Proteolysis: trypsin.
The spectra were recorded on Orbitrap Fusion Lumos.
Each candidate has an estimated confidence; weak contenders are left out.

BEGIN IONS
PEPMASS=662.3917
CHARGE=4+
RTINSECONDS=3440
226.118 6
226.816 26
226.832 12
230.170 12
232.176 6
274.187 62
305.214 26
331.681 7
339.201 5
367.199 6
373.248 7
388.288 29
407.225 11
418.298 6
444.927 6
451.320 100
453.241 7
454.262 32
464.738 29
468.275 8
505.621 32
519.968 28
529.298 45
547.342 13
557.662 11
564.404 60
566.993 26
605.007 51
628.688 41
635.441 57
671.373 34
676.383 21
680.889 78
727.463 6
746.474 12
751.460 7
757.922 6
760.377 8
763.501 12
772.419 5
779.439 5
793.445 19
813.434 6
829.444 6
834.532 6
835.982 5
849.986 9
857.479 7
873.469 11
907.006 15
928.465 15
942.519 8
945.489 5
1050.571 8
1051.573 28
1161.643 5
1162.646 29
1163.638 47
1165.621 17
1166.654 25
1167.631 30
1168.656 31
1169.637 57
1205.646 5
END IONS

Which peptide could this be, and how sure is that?
(+304.21)-IEEHDK(+304.21)PGALNAQALK(+304.21)
Est. probability: 0.99

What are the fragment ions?
451.320  y1
680.889  b6^2+
564.404  y2
635.441  y3
605.007  b11^3+
529.298  b9^3+
628.688  b12^3+
671.373  b13^3+
454.262  b6^3+
505.621  b8^3+
464.738  b5^2+
566.993  b10^3+
305.214  cleaved tag
676.383  b3
793.445  b9^2+
928.465  b5
907.006  b11^2+
547.342  b2
763.501  y4
746.474  y4-17
407.225  b4^2+
849.986  b10^2+
942.519  b12^2+
834.532  y5
226.118  int. PGA
418.298  b1
757.922  b8^2+
339.201  int. PGAL

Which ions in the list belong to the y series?
y1, y2, y3, y4 and y5.

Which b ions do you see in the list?
b1, b2, b3, b4, b5, b6, b8, b9, b10, b11, b12 and b13.

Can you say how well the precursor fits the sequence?
Referenced to the computed m/z of 662.3903, the error is +2.1 ppm.